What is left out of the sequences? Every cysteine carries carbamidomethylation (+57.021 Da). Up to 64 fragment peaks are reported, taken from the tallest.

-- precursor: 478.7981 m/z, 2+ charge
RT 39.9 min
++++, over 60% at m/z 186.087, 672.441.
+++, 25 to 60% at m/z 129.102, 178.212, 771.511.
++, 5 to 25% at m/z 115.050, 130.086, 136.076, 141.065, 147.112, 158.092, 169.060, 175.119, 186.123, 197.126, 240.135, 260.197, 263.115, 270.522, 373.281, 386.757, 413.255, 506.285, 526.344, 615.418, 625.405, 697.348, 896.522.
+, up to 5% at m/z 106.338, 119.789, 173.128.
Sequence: ANVGK[GG]LLK (99%)
Mods: a diglycine remnant of ubiquitin on K5; Theoretical neutral mass: 955.5815 Da; Source protein: Eukaryotic translation initiation factor 3 subunit K (EIF3K, Q9UBQ5); Protein positions: 9-16; Protein's organism: Homo sapiens; Stretches of unproven order: A1-N2
Peaks accounted for: y1-H2O = 129.102, y1-NH3 = 130.086, y1 = 147.112, a2 = 158.092, b2-NH3 = 169.060, b2 = 186.087, y2 = 260.197, y3 = 373.281, y4 = 615.418, y5 = 672.441, y6 = 771.511

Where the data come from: The sample under study is from Homo sapiens. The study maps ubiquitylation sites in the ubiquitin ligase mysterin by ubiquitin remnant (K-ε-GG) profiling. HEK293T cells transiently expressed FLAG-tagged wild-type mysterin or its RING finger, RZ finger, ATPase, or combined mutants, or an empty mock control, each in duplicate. Conditions of this sample: strain: HEK293T; material: cells; genotype: mysterin RING finger mutant (H4014N) overexpression; extract: K-ε-GG ubiquitin remnant peptide enrichment. enzyme=trypsin. Measured on Orbitrap Fusion Lumos (HCD).